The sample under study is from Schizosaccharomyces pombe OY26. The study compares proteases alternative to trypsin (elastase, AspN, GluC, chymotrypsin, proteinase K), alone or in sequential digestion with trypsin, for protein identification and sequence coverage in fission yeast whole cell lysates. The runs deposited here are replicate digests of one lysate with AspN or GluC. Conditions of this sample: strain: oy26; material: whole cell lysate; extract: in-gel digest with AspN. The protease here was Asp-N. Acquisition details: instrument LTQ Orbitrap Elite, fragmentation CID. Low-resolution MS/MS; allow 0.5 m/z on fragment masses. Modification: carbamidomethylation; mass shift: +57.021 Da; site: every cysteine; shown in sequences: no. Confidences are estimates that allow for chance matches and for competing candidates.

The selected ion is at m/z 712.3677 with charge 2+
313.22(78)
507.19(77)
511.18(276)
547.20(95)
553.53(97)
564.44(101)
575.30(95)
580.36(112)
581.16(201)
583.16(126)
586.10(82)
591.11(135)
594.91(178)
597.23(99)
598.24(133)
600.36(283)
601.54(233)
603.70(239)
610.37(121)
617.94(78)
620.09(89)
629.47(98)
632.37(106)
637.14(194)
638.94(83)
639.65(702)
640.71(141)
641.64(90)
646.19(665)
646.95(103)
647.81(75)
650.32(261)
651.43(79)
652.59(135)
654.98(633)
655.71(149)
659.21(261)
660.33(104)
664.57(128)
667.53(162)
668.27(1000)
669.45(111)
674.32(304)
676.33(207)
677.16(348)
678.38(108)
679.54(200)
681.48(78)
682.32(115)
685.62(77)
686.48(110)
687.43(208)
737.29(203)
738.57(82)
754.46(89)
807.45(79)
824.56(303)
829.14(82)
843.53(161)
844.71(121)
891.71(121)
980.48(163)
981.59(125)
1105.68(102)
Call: DQSLHRSPPSTKA, probability 99%
Formula: C59H98N20O21
Mass error: -0.5 ppm
Matched intensity: 32%
Bonds covered: 8 of 12
From protein: cAMP-dependent protein kinase regulatory subunit (cgs1, P36600)
Position in protein: 400-412
Taxon: Schizosaccharomyces pombe
Precursor neutral mass: 1422.721 Da
Order not shown by the fragments: S3-L4, P8-S10, T11-K12
Fragment annotation: {"b3-18": 313.22, "b5": 581.16, "y11^2": 591.11, "y6": 600.36, "y12^2": 654.98, "b12^2": 668.27, "y7": 687.43, "b6": 737.29, "b7-17": 807.45, "b7": 824.56, "y8": 843.53, "y9": 980.48, "y9 M+1": 981.59, "b10": 1105.68}